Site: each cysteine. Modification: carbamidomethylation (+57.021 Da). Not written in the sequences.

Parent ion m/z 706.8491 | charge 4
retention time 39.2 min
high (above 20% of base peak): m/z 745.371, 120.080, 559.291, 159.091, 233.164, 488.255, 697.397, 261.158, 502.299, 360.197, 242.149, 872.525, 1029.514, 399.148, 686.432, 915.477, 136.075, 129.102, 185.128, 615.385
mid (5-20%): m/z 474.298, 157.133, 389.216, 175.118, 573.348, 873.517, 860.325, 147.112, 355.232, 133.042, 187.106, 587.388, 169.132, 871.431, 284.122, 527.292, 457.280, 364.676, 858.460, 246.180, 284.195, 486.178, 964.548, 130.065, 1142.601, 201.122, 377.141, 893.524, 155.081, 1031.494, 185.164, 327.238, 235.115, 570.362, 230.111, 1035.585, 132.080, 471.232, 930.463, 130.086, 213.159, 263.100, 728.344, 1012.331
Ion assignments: 175.12 -> y1 +R; 360.20 -> y3 +GQ; 488.26 -> y4 +Q; 559.29 -> y5 +A; 745.37 -> y6 +W; 858.46 -> y7 +L; 915.48 -> y8 +G; 1029.51 -> y9 +N; 1142.60 -> y10 +L; 261.16 -> b2 +LF; 502.30 -> b5 +LGA; 615.39 -> b6 +L; 471.23 -> y4-NH3; 728.34 -> y6-NH3; 364.68 -> y6-NH3++; 233.16 -> a2; 587.39 -> a6; 155.08 -> int. PG; 157.13 -> int. AL-CO; 185.13 -> int. AL; 242.15 -> int. LGA; 284.12 -> int. PGE; 355.23 -> int. LGAL; 389.22 -> int. FLGA; 399.15 -> int. PGED; 486.18 -> int. PGEDS; 120.08 -> imm. F; 133.04 -> imm. C(cam); 159.09 -> imm. W
Sequence: LFLGALPGEDSSTSFCLNGLWAQGQR, fairly confident, 90%
Modifications: only the fixed ones | Formula: C125H190N34O39S | Monoisotopic mass: 2823.3650 Da | Explained intensity: 65% | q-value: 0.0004 | Taxon: Homo sapiens

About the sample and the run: Species sampled: Homo sapiens. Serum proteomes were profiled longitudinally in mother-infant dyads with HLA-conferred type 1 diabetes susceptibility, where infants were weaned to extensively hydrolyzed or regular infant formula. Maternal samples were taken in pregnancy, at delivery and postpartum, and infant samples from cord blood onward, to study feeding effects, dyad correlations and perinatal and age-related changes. Recorded for this sample: material: serum; clinical group: HLA-conferred type 1 diabetes risk; time: time of delivery. Digestion of the proteins employed trypsin. Instrument: Q Exactive HF, HCD.